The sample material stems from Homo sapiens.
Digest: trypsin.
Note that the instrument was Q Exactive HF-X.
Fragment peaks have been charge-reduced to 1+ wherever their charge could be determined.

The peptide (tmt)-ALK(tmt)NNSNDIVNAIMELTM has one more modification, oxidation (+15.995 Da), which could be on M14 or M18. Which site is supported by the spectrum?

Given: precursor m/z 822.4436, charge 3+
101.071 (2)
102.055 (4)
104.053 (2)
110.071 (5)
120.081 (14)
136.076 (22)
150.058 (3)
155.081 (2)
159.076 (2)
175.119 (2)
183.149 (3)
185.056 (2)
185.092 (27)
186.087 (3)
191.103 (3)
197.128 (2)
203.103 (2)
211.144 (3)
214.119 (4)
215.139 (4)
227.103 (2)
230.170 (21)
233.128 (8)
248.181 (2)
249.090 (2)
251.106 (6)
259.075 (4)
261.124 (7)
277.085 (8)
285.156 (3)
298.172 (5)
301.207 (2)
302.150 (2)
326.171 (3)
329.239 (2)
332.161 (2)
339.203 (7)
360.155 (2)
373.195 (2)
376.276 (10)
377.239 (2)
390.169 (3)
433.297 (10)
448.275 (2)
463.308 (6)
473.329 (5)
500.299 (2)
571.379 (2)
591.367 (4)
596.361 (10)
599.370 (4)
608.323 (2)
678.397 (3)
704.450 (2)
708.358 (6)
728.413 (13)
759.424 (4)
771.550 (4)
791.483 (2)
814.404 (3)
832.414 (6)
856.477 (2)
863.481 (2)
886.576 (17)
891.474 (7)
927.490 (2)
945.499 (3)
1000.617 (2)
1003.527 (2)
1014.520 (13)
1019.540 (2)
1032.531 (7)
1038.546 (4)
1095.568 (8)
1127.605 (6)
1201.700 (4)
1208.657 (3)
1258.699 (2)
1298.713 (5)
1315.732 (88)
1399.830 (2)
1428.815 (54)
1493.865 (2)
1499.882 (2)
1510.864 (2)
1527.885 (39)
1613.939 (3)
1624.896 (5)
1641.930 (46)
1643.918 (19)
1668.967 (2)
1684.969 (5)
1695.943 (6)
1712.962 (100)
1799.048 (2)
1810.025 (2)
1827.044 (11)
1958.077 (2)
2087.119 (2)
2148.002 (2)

y1 at 150.058 and y2 at 251.106 will fit M14 but will not fit M18. M14 is the modified position, so the peptide reads (tmt)-ALK(tmt)NNSNDIVNAIM(ox)ELTM.

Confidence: 0.99
Ion assignments: y1 +M (150.058), y2 +T (251.106), b1 +(tmt)-A (301.207), b3 +LK(tmt) (771.550), b8 (1315.732), b9 +I (1428.815), b10 +V (1527.885), b11 +N (1641.930), b12 +A (1712.962), b8-NH3 (1298.713), b10-NH3 (1510.864), b11-NH3 (1624.896), b12-NH3 (1695.943), a11 (1613.939), a12 (1684.969), int(NA) (186.087), int(LT-H2O) (197.128), int(VN) (214.119), int(LT) (215.139), int(M(ox)E-CO) (249.090), int(M(ox)E-H2O) (259.075), int(M(ox)E) (277.085), int(VNA) (285.156), int(AIM(ox)) (332.161), int(IM(ox)E) (390.169), imm. E (102.055), imm. M (104.053), intact tag (230.170)